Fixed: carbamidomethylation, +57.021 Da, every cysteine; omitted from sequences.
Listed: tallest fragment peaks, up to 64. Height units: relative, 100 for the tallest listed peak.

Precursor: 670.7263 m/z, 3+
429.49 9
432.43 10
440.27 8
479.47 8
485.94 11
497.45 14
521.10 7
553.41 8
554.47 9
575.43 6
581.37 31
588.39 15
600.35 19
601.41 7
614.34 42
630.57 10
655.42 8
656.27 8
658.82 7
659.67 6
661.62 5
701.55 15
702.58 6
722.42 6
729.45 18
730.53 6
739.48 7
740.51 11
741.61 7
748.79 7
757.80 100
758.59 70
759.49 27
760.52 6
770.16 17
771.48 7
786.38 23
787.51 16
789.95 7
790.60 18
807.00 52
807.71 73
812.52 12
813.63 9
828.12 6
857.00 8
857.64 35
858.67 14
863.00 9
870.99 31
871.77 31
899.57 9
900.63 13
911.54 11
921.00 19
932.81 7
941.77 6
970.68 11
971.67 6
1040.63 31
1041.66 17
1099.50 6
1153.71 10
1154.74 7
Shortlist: {"GIVKVGEEVEIVGIRPTSK": "high"}
PTMs: none
Chemical formula: C89H156N24O28
Calculated monoisotopic mass: 2009.1521 Da
Bond coverage: 14 of 18
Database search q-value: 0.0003
Protein: Elongation factor Tu (tuf, A0A2Z4YBJ5)
Protein positions: 232-250
Neutral mass: 2009.157 Da
Order not shown by the fragments: G1-I2, P16-S18
Marked peaks:
757.80: y14^2
758.59: y7
807.00: y15^2
614.34: y17^3
857.64: y8
1040.63: b10
581.37: y16^3
870.99: y16^2
759.49: y7 M+1
600.35: y11^2
921.00: y17^2
1041.66: b10 M+1
588.39: y5
701.55: y6
497.45: b5
858.67: y8 M+1
812.52: b8
911.54: b9
740.51: y7-H2O
485.94: y9^2
970.68: y9
1153.71: b11
432.43: y4
429.49: y8^2
554.47: b6
479.47: b5-H2O
932.81: b18^2
1154.74: b11 M+1
702.58: y6 M+1
971.67: y9 M+1

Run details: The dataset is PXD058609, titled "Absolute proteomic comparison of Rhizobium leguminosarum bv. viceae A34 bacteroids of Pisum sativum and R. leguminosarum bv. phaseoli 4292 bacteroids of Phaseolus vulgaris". Recorded for this sample: material: root nodule bacteroids. Proteins were digested with trypsin. Spectra from LTQ Orbitrap, fragmentation method CID. Fragment tolerance: 0.5 m/z.